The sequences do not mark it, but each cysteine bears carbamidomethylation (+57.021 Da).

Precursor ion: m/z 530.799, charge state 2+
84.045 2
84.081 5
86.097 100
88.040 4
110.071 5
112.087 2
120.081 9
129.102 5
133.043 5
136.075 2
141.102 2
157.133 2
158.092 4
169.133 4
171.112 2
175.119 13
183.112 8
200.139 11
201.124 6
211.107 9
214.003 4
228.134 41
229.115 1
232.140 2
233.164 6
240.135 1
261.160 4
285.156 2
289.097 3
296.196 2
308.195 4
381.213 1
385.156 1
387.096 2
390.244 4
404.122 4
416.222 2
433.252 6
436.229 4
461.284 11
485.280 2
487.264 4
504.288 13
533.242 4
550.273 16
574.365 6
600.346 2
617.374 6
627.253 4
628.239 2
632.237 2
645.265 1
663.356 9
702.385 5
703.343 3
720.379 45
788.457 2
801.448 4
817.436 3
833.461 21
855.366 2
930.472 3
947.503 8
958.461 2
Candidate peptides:
1. INIGINGFGR, probability 0.99
Modifications: none
Cleavages seen: 8 of 9
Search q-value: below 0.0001
Protein's organism: Dreissena polymorpha
Ion assignments: immonium L/I 86.097, y7 720.379, b2 228.134, y8 833.461, y5 550.273, y1 175.119, a2 200.139, b2-NH3 211.107, y6 663.356, immonium F 120.081, y9 947.503, y4 436.229, y5-NH3 533.242, y1-NH3 158.092, y9-NH3 930.472, y2 232.140, int NIG 285.156, immonium R-NH3 112.087, int IG 171.112, b4-NH3 381.213

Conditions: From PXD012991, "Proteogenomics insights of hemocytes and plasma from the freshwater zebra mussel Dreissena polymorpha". Material from Dreissena polymorpha was analysed. Cleaved with trypsin. Note that the instrument was Q Exactive.